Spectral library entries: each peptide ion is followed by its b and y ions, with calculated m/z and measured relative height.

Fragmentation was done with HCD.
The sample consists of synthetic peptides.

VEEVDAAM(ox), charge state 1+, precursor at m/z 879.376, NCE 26
358.161	100 = b3
643.293	87 = b6
423.154	86 = y4
714.330	81 = b7
237.090	64 = y2
166.053	57 = y1
572.256	49 = b5
308.127	43 = y3
522.223	39 = y5
229.118	37 = b2
457.229	26 = b4
651.265	19 = y6

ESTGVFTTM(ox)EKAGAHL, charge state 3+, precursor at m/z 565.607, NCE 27
611.300	100 = y11++
537.766	33 = y10++
689.345	20 = y13++
487.242	15 = y9++
739.869	12 = y14++
660.834	12 = y12++
217.082	6 = b2
132.102	6 = y1
269.161	5 = y2
783.385	4 = y15++
436.718	3 = y8++
725.394	3 = y7
973.477	3 = y9
468.257	3 = y5
596.352	3 = y6
872.429	2 = y8
397.219	2 = y4
1074.525	2 = y10
474.219	2 = b5
375.151	1 = b4
1221.593	1 = y11
340.198	1 = y3

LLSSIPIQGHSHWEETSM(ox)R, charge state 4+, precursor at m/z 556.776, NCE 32
855.886	100 = y14++
570.927	68 = y14+++
227.175	25 = b2
750.818	22 = y12++
686.789	17 = y11++
807.360	14 = y13++
704.337	10 = y18+++
639.277	9 = y5
175.119	7 = y1
608.621	7 = y15+++
954.399	6 = y7
510.234	5 = y4
658.278	5 = y10++
1178.490	5 = y9
912.428	4 = y15++
589.748	3 = y9++
401.239	3 = b4
314.207	3 = b3
1091.458	3 = y8
546.232	2 = y8++
409.186	2 = y3
514.324	2 = b5
999.460	2 = y17++
1372.570	2 = y11
955.944	2 = y16++
538.576	2 = y13+++
477.703	2 = y7++
205.097	1 = y3++
1315.548	1 = y10
793.410	1 = b14++
666.643	1 = y17+++
500.881	1 = y12+++

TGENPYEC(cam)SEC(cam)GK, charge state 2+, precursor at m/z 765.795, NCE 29
1129.429	100 = y9
565.218	38 = y9++
402.162	33 = b4
740.270	30 = y6
288.119	26 = b3
869.313	25 = y7
1032.376	22 = y8
622.240	18 = y10++
159.076	17 = b2
364.165	15 = y3
580.240	13 = y5
1243.472	13 = y10
204.134	8 = y2
493.208	5 = y4
791.321	4 = b7
499.215	3 = b5
147.113	3 = y1
516.692	2 = y8++

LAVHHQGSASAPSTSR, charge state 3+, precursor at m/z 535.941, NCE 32
547.283	100 = y5
274.145	45 = y5++
705.353	23 = y7
450.231	19 = y4
451.236	14 = b9++
618.321	14 = y6
415.717	13 = b8++
494.752	13 = b10++
661.813	10 = y13++
746.866	10 = y15++
593.284	10 = y12++
185.128	10 = b2
920.443	9 = y10
776.390	8 = y8
372.201	7 = b7++
711.348	6 = y14++
558.315	6 = b5
363.199	6 = y3
1048.502	6 = y11
863.422	4 = y9
1059.533	4 = b11
686.373	4 = b6
1185.561	4 = y12
421.256	4 = b4
988.496	4 = b10
309.664	3 = y6++
343.690	3 = b6++
175.119	3 = y1
901.464	2 = b9
743.395	2 = b7
830.427	2 = b8
262.151	2 = y2
524.755	1 = y11++

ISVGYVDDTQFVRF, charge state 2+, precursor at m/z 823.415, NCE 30
1027.484	100 = y8
1126.553	90 = y9
1346.638	74 = y11
201.123	42 = b2
797.430	38 = y6
912.457	32 = y7
322.187	31 = y2
1289.616	28 = y10
568.324	21 = y4
1445.706	13 = y12
421.256	13 = y3
696.383	12 = y5
357.213	12 = b4
1532.738	7 = y13
520.277	7 = b5
723.357	6 = y12++
645.312	3 = y10++

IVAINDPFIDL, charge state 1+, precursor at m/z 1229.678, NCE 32
284.197	100 = b3
604.334	70 = y5
213.160	45 = b2
626.351	18 = b6
360.213	13 = y3
870.472	11 = b8
247.129	8 = y2
397.281	8 = b4
511.324	7 = b5
719.361	4 = y6

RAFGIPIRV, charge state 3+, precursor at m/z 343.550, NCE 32
432.235	100 = b4
484.324	76 = y4
387.271	30 = y3
242.666	22 = y4++
375.214	13 = b3
274.187	8 = y2
545.319	5 = b5
228.146	4 = b2
118.086	1 = y1

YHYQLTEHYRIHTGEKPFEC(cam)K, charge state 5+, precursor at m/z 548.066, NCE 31
548.261	100 = y9++
301.130	24 = b2
601.298	13 = y14+++
644.312	11 = y15+++
340.657	10 = y5++
680.307	10 = y5
307.143	9 = y2
715.690	8 = y17+++
677.995	7 = y16+++
147.113	7 = y1
292.131	6 = y4++
583.254	6 = y4
592.251	5 = b4
758.376	4 = y18+++
673.332	4 = y11++
555.612	4 = y13+++
464.193	3 = b3
436.186	2 = y3
705.336	2 = b5
686.338	2 = b16+++
832.914	2 = y13++
497.737	2 = y8++
901.444	2 = y14++
501.258	1 = y12+++
502.249	1 = b11+++
937.445	1 = y7
643.639	1 = b15+++
404.705	1 = y6++
353.171	1 = b5++
821.400	1 = b12++

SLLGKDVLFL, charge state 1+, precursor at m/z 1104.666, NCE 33
614.351	100 = b6
713.419	61 = b7
201.123	36 = b2
826.503	25 = b8
314.207	16 = b3
499.324	15 = b5
973.572	13 = b9
371.229	11 = b4
791.466	5 = y7
734.445	4 = y6
904.550	4 = y8
279.170	3 = y2

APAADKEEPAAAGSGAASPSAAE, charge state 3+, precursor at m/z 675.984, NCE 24
776.866	100 = b18++
148.060	70 = y1
219.098	68 = y2
474.219	55 = y5
733.350	48 = b17++
904.427	42 = b21++
697.831	38 = b16++
939.945	30 = b22++
561.775	29 = b12++
526.256	24 = b11++
868.908	23 = b20++
590.286	18 = b13++
662.312	17 = b15++
812.378	15 = b8
633.802	13 = b14++
561.251	13 = y6
1051.505	12 = b11
290.135	9 = y3
240.134	9 = b3
490.738	9 = b10++
980.468	8 = b10
1122.543	8 = b12
760.347	5 = y9
632.289	5 = y7
1552.724	5 = b18
311.171	4 = b4
455.219	4 = b9++
426.198	4 = b5
554.293	4 = b6
1465.692	3 = b17
1179.564	3 = b13
683.336	3 = b7
825.392	3 = b19++
1394.655	2 = b16

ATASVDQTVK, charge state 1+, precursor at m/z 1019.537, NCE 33
590.314	100 = y5
475.287	86 = y4
347.229	43 = y3
545.257	40 = b6
776.415	38 = y7
331.161	35 = b4
774.363	33 = b8
689.383	31 = y6
847.452	27 = y8
673.315	23 = b7
147.113	21 = y1
246.181	19 = y2
430.230	16 = b5
173.092	14 = b2
948.500	8 = y9
873.431	7 = b9
244.129	6 = b3

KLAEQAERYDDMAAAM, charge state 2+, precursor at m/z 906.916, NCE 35
660.315	100 = b11++
761.354	71 = b13++
150.058	48 = y1
725.835	46 = b12++
796.872	40 = b14++
221.095	34 = y2
832.391	16 = b15++
602.801	15 = b10++
242.186	15 = b2
1319.623	15 = b11
313.223	12 = b3
1243.508	7 = y11
1204.596	7 = b10
442.266	5 = b4
1043.428	5 = y9
1371.567	4 = y12
926.505	4 = b8
570.325	3 = b5
292.133	3 = y3
1172.471	3 = y10
770.404	3 = b7
641.362	3 = b6
1571.646	3 = y14
463.756	3 = b8++
1500.609	2 = y13
1450.663	2 = b12
363.170	2 = y4
545.288	2 = b9++
1521.700	2 = b13
1089.569	1 = b9